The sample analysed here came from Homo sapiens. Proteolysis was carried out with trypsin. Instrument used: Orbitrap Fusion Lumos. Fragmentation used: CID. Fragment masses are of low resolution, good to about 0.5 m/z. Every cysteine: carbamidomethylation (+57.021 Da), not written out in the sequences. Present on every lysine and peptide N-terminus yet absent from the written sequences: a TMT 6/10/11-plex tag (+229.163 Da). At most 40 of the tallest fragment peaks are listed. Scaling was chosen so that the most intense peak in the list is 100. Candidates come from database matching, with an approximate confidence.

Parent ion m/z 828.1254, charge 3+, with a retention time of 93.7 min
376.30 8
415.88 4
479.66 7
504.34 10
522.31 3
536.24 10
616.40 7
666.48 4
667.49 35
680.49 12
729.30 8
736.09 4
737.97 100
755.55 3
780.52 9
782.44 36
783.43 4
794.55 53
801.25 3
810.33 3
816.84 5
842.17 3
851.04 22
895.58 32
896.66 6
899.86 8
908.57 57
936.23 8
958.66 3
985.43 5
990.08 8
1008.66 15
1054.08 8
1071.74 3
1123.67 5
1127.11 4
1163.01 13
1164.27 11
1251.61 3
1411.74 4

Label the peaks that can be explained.
y(1)+ (376.30), b(3)++ (415.88), y(2)+ (504.34), b(5)++ (536.24), b(6)++ (616.40), y(3)+ (667.49), b(7)++ (680.49), b(8)-H2O++ or b(8)-NH3++ (729.30), b(8)++ (737.97), y(4)+ (782.44), y(4)+ isotope (783.43), b(9)++ (794.55), b(10)-H2O++ (842.17), b(10)++ (851.04), y(5)+ (895.58), y(5)+ isotope (896.66), b(11)++ (908.57), b(4)+ (958.66), b(12)++ (990.08), y(6)+ (1008.66), b(13)++ (1054.08), b(5)+ (1071.74), y(7)+ (1123.67), y(8)+ (1251.61), y(9)+ (1411.74)

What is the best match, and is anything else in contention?
KNEQLCQDIIDYQK
Conf.: confident

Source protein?
Centrosomal protein of 290 kDa (CEP290, O15078), residues 172 to 185.